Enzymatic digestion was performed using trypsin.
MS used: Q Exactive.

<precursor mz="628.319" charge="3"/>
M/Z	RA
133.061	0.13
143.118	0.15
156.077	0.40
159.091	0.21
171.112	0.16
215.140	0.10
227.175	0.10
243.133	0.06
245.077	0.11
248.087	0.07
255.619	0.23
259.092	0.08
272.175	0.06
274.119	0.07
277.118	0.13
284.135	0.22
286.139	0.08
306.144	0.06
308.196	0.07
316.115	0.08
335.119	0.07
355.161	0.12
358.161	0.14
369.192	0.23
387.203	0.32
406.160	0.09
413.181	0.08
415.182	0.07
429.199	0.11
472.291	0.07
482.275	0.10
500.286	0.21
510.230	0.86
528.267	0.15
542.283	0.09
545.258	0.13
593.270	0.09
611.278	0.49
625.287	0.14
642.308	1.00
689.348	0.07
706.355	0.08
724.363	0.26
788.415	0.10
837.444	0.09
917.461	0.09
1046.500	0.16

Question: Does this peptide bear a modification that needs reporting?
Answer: No reportable modification.

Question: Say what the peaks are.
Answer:
y1: 156.077
y3: 284.135
y4: 413.181
y5: 510.230
y5^2: 255.619
y6: 611.278
y6^2: 306.144
y7: 724.363
y8: 837.444
b2: 171.112
b3: 286.139
b4: 415.182
b5: 528.267
b7: 788.415
b8: 917.461
b9: 1046.500
y6-18: 593.270
y7-18: 706.355
a2: 143.118
int LT: 215.140
int LL: 227.175
int EL: 243.133
int DE: 245.077
int EE: 259.092
int FE: 277.118
int ADE: 316.115
int PEGA: 355.161
int DEL: 358.161
int FEE: 406.160
int ADEL: 429.199

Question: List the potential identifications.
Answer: VADELLFEELLTPEGAH, very strong

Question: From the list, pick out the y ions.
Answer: y1, y3, y4, y5, y6, y7 and y8.